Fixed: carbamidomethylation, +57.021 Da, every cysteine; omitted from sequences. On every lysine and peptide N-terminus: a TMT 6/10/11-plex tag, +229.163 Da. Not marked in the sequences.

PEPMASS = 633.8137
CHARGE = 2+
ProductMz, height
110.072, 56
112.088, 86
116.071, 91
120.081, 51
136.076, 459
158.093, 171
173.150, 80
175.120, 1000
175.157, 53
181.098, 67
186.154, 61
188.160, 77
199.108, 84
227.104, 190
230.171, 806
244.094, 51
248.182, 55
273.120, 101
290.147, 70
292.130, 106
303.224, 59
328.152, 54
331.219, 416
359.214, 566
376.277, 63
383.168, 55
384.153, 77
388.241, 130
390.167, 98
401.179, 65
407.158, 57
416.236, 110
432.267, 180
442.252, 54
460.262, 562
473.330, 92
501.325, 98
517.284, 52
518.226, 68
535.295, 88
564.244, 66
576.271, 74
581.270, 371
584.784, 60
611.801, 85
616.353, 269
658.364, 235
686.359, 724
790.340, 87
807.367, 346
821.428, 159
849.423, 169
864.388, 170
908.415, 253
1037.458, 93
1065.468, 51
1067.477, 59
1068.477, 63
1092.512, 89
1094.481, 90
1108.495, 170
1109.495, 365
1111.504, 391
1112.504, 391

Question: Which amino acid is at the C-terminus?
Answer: Arginine (R).

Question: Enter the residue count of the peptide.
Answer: It contains 8 residues.

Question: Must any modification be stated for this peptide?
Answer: Modified: yes (deamidation on Q1 and deamidation on N7).

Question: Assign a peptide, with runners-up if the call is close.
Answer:
* Q[Deamidated]TPEYQN[Deamidated]R, 0.99

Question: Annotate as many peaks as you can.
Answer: 112.088: immonium R-NH3, 136.076: immonium Y, 158.093: y1-NH3, 175.120: y1, 181.098: internal TP-H2O, 199.108: internal TP, 227.104: internal PE, 230.171: tag ion, 244.094: internal QN[Deamidated], 273.120: y2-NH3, 290.147: y2, 292.130: internal YQ, 328.152: internal TPE, 331.219: a1, 359.214: b1, 390.167: internal PEY, 401.179: y3-NH3, 407.158: internal YQN[Deamidated], 432.267: a2, 442.252: b2-H2O, 460.262: b2, 518.226: internal PEYQ, 564.244: y4-NH3, 581.270: y4, 658.364: a4, 686.359: b4, 790.340: y6-NH3, 807.367: y6, 821.428: a5, 849.423: b5, 908.415: y7, 1092.512: b7